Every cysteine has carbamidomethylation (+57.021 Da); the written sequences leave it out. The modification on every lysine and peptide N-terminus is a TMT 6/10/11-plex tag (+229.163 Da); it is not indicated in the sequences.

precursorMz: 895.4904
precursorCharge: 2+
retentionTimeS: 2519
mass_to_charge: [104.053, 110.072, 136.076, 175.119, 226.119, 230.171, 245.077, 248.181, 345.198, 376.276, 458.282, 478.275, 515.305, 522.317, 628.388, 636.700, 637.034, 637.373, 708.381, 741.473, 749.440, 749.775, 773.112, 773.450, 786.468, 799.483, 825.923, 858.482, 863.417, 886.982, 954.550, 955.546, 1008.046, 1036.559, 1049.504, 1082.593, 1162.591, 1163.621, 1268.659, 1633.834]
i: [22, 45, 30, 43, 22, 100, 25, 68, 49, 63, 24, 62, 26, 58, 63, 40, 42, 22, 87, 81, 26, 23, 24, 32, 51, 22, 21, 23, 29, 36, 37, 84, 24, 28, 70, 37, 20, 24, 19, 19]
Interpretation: DLGLLPEDGEPHLR [99%]
Mods: only the fixed ones; Molecular formula: C76[13C]4H129N20[15N]O25; Theoretical neutral mass: 1788.9573 Da; Precursor mass error: +5.0 ppm; Backbone bonds with an ion: 8 of 13; Residues whose order the peaks leave open: P6-D8, G9-E10, P11-L13
Ions assigned:
110.072: immonium H
175.119: y1
230.171: tag ion
245.077: ED internal
345.198: b1
458.282: b2
515.305: b3
522.317: y4
628.388: b4
708.381: y6
741.473: b5
886.982: prec-NH3 2+
1049.504: y9
1082.593: b8
1162.591: y10
1268.659: b10

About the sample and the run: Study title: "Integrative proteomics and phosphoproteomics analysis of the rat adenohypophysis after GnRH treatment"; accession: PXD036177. The specimen is from Rattus norvegicus. Digestion enzyme: trypsin. Instrument: Q Exactive HF (fragmentation by HCD).